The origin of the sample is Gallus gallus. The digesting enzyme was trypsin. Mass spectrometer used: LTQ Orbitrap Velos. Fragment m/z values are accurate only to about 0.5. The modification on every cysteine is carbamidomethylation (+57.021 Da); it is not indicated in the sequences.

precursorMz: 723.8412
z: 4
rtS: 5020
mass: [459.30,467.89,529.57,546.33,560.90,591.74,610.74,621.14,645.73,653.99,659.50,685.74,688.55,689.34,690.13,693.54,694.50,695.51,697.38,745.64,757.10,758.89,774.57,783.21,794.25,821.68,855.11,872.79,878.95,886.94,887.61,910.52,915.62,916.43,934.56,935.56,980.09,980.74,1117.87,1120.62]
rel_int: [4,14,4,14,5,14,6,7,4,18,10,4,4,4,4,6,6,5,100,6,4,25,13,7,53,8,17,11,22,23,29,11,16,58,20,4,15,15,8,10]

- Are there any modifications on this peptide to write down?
  Nope.

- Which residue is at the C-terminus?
  Lysine, symbol K.

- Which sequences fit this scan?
  #1 KQFGAECKYQFQAWGECDLNTALK, probability 99%

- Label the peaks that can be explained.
  467.89	y8++
546.33	y5+
560.90	y10++
591.74	b14+++
653.99	y11++ or b16+++
659.50	y6+
689.34	y12++
694.50	b11++
774.57	y7+
794.25	b13++
855.11	b21+++
886.94	b14++
915.62	b15++
916.43	b23+++
934.56	y8+
935.56	y8+ isotope
980.09	b16++
1120.62	y10+

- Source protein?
  Pleiotrophin (PTN, P32760), residues 91 to 114.

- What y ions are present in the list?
  y5, y6, y7, y8, y10 and y12.